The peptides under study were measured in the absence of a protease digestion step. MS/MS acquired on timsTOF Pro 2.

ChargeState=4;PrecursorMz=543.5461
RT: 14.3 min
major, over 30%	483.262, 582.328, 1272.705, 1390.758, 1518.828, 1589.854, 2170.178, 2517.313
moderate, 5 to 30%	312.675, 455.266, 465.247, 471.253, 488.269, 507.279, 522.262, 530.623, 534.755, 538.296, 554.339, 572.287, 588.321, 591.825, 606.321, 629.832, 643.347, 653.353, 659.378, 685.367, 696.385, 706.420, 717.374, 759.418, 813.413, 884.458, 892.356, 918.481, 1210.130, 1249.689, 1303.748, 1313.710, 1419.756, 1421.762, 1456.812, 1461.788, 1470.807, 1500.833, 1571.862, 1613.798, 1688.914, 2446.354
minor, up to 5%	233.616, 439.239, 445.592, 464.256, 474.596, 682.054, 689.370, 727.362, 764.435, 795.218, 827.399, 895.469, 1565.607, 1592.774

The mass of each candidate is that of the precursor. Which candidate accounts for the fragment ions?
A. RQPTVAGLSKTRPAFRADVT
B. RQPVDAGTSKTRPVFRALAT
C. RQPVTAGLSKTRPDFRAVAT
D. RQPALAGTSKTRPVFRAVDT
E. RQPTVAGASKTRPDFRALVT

Pick E, RQPTVAGASKTRPDFRALVT.

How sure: firm
Peak labels: 706.420 is y6; 918.481 is y8; 588.321 is y10++; 1303.748 is y11; 1390.758 is y12; 464.256 is y12+++; 1461.788 is y13; 1518.828 is y14; 1589.854 is y15; 530.623 is y15+++; 1688.914 is y16; 895.469 is y17++; 483.262 is b4; 582.328 is b5; 653.353 is b6; 538.296 is b15+++; 689.370 is y6-NH3; 643.347 is y11-H2O++; 1500.833 is y14-H2O; 1571.862 is y15-H2O; 465.247 is b4-H2O; 233.616 is b4-NH3++; 455.266 is a4; 554.339 is a5